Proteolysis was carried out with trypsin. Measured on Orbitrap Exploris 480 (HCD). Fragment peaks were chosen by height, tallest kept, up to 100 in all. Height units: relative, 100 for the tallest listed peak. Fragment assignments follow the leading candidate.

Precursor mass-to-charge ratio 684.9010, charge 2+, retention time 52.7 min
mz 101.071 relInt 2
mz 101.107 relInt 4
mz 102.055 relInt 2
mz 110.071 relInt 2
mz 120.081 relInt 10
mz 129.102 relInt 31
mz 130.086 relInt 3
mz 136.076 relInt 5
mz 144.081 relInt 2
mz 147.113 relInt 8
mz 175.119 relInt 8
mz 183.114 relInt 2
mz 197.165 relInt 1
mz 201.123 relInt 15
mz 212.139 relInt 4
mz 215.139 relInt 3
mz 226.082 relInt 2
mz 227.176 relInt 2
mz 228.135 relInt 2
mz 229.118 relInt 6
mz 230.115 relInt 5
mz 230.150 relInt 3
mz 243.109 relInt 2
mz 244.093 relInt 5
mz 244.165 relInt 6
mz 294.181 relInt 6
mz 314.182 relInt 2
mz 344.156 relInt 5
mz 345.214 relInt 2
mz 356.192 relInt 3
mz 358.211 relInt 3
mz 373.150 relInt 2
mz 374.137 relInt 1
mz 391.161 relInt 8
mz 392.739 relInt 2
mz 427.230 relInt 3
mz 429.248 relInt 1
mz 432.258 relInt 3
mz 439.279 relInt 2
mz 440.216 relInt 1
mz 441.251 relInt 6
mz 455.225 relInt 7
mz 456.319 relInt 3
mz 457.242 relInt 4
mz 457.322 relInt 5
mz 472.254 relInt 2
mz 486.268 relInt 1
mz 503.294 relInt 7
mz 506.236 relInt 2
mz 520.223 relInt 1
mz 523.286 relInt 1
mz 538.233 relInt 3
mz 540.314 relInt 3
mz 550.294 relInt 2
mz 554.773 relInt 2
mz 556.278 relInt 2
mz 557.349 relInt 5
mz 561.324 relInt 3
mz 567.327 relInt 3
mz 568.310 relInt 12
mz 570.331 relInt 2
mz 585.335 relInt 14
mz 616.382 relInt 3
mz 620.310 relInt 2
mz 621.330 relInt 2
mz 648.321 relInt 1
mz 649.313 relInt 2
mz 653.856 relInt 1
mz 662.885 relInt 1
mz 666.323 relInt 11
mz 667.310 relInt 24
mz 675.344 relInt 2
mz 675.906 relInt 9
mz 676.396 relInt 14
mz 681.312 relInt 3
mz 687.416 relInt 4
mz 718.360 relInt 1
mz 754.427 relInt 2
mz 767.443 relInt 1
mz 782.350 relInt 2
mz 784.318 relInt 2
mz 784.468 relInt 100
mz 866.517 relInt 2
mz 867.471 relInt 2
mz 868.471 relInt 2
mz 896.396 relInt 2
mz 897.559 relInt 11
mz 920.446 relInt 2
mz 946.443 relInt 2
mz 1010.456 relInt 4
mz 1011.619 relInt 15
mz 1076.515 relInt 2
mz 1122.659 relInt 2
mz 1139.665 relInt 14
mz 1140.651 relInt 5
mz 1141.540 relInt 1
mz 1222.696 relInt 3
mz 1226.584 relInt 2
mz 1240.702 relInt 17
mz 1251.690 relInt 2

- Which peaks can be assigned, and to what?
  175.119,y1 +R
432.258,y4 +GSL
503.294,y5 +A
616.382,y6 +I
687.416,y7 +A
784.468,y8 +P
392.739,y8++
897.559,y9 +L
1139.665,y11 +QN
570.331,y11++
1240.702,y12 +T
230.150,b2 +KT
358.211,b3 +Q
472.254,b4 +N
585.335,b5 +L
866.517,b8 +PAI
486.268,y5-NH3
767.443,y8-NH3
561.324,y11-H2O++
1222.696,y12-H2O
212.139,b2-H2O
455.225,b4-NH3
567.327,b5-H2O
568.310,b5-NH3
101.107,a1
676.396,parent-NH3++
183.114,int(SL-H2O)
201.123,int(SL)
228.135,int(NL)
230.115,int(TQ)
243.109,int(QN)
344.156,int(TQN)
356.192,int(QNL)
457.242,int(TQNL)
101.071,imm(Q)

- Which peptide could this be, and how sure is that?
  KTQNLPAIAGSLR
ID confidence: 0.99

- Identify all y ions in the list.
  y1, y4, y5, y6, y7, y8, y9, y11 and y12.

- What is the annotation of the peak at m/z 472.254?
  m/z: 472.254 | Ion: b4 | Description: the first 4 residues (KTQN), charge 1+

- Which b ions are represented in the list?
  b2, b3, b4, b5 and b8.